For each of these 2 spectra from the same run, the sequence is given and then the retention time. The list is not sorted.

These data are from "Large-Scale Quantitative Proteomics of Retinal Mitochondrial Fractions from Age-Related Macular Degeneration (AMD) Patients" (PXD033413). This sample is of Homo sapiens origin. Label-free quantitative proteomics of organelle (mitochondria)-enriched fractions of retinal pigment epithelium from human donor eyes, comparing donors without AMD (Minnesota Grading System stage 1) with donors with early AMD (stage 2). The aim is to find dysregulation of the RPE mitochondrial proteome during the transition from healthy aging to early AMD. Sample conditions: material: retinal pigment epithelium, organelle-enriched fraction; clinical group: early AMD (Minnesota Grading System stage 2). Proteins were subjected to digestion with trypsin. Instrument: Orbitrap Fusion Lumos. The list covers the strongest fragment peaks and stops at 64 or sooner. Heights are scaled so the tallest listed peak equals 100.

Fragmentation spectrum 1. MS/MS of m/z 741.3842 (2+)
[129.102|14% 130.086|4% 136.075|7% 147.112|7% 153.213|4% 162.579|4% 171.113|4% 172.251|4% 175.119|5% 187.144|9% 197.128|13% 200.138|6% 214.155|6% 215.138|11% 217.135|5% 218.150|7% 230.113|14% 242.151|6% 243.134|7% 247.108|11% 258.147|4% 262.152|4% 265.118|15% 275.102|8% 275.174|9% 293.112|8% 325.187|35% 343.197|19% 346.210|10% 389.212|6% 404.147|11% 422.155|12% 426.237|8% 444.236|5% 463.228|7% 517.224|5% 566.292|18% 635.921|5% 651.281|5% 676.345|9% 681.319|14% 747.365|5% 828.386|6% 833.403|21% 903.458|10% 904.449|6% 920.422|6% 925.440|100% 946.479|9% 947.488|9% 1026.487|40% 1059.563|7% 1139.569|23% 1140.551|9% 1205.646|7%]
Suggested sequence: ITQLTPFN[+0.9840]GYAGAK
Conf.: very high
Fragment ions:
y1-18 129.102
y1-17 130.086
imm Y 136.075
y1 147.112
a2 187.144
b2-18 197.128
y2-18 200.138
QL-28 internal 214.155
b2 215.138
y2 218.150
TQ internal 230.113
QL internal 242.151
y3-17 258.147
y3 275.174
b3-18 325.187
b3 343.197
y4 346.210
y9^2 463.228
y6 566.292
PFN[+0.9840]GYA internal 651.281
y7 681.319
y8 828.386
y9 925.440
y10 1026.487
y11 1139.569
RT (min): 75.1

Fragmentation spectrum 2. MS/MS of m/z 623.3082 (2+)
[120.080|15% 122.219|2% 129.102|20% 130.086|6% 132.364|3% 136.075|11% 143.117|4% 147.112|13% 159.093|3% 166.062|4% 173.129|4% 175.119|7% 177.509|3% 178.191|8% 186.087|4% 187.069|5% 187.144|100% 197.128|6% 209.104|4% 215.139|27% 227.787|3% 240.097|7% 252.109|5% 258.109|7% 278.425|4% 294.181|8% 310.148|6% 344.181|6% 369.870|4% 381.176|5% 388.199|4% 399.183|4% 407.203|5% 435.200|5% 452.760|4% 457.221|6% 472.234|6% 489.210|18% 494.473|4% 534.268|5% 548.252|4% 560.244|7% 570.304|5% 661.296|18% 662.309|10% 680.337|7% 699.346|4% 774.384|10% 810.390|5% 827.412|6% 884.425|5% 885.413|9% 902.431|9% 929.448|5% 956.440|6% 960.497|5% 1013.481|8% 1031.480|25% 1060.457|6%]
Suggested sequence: TLEQITAHFEG
Conf.: very high
Fragment ions:
imm F 120.080
y2-18 187.069
a2 187.144
b2-18 197.128
AH internal 209.104
b2 215.139
EQ-18 internal 240.097
EQ internal 258.109
TAH internal 310.148
b3 344.181
TAHF internal 457.221
b4 472.234
y4 489.210
y5 560.244
y6 661.296
y7 774.384
y8-18 884.425
y8-17 885.413
y8 902.431
y9-18 1013.481
y9 1031.480
RT (min): 72.9